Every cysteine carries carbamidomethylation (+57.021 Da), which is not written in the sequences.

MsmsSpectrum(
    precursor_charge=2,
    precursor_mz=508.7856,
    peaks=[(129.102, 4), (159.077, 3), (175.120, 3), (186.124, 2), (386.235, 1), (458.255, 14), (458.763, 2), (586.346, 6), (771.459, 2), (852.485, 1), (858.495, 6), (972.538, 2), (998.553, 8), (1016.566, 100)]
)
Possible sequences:
1. TGSGKKPWR [0.99]
Mass error: +0.3 ppm | Bond coverage: 5 of 8 | From protein: Large ribosomal subunit protein uL4 (rplD, P60725) | Position in protein: 53-61 | Neutral mass: 1015.557 Da | Peptide ends: one end was not made by the enzyme | Stretches of unproven order: T1-G2, G4-K5, P7-W8
Ion assignments: 1016.566 [p]; 458.255 [y3]; 858.495 [y7]; 586.346 [y4]; 159.077 [b2]; 175.120 [y1]; 771.459 [y6]; 386.235 [y6 2+]

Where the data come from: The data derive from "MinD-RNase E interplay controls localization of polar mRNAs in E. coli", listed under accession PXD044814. Species of origin: Escherichia coli. Sample conditions: strain: chi1488 (minicell-producing); material: minicells (cell poles); extract: anti-GFP pull-down of MS2-GFP-bound RNA, on-bead tryptic digest. enzyme=trypsin. MS instrument: Q Exactive Plus. Fragment m/z values are singly charged equivalents where a charge could be assigned, and as recorded otherwise.